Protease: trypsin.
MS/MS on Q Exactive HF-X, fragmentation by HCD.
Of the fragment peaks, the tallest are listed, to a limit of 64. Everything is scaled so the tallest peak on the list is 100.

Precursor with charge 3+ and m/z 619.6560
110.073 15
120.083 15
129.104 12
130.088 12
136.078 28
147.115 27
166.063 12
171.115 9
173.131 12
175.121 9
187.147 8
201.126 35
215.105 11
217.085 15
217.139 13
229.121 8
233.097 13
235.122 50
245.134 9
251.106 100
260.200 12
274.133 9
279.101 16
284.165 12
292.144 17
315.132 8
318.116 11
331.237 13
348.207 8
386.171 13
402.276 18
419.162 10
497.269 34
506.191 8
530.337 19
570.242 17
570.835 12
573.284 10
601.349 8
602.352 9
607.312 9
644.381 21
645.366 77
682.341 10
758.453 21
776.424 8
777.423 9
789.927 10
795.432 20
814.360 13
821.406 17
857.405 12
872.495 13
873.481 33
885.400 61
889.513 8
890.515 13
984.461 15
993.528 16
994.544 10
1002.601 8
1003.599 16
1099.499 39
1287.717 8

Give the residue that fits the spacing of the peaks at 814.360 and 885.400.
Taking the difference yields 71.040, in agreement with alanine (A), residue mass 71.037.

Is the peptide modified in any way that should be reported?
The answer is yes: deamidation on N12.

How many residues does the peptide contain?
It has 17 residues.

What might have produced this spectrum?
DYGPHPFAVDLN(+0.98)QAAIK
Posterior probability: 0.95

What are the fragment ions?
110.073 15 immonium H
120.083 15 immonium F
129.104 12 y1-H2O
130.088 12 y1-NH3
136.078 28 immonium Y
147.115 27 y1
166.063 12 none
171.115 9 internal AV
173.131 12 none
175.121 9 none
187.147 8 none
201.126 35 internal DL-CO
215.105 11 internal VD
217.085 15 none
217.139 13 internal PF-CO
229.121 8 internal DL
233.097 13 none
235.122 50 internal PH
245.134 9 internal PF
251.106 100 a2
260.200 12 y2
274.133 9 none
279.101 16 b2
284.165 12 none
292.144 17 internal GPH
315.132 8 internal N(+0.98)QA
318.116 11 b3-H2O
331.237 13 y3
348.207 8 none
386.171 13 internal N(+0.98)QAA
402.276 18 y4
419.162 10 none
497.269 34 none
506.191 8 none
530.337 19 y5
570.242 17 b5
570.835 12 none
573.284 10 none
601.349 8 none
602.352 9 none
607.312 9 none
644.381 21 none
645.366 77 y6
682.341 10 none
758.453 21 y7
776.424 8 none
777.423 9 none
789.927 10 y15^2
795.432 20 none
814.360 13 b7
821.406 17 none
857.405 12 a8
872.495 13 none
873.481 33 y8
885.400 61 b8
889.513 8 none
890.515 13 none
984.461 15 b9
993.528 16 none
994.544 10 none
1002.601 8 none
1003.599 16 none
1099.499 39 b10
1287.717 8 y12

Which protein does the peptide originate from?
Cupin type-2 domain-containing protein (C122C_0152, A0ABP2B971, Leuconostoc gasicomitatum), residues 10 to 26.

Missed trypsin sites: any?
It has none.

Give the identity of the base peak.
mz=251.106; ion=a2; description=the first 2 residues (DY), charge 1+, minus CO

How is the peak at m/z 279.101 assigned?
Ion: b2. m/z: 279.101. Corresponds to the first 2 residues (DY), charge 1+.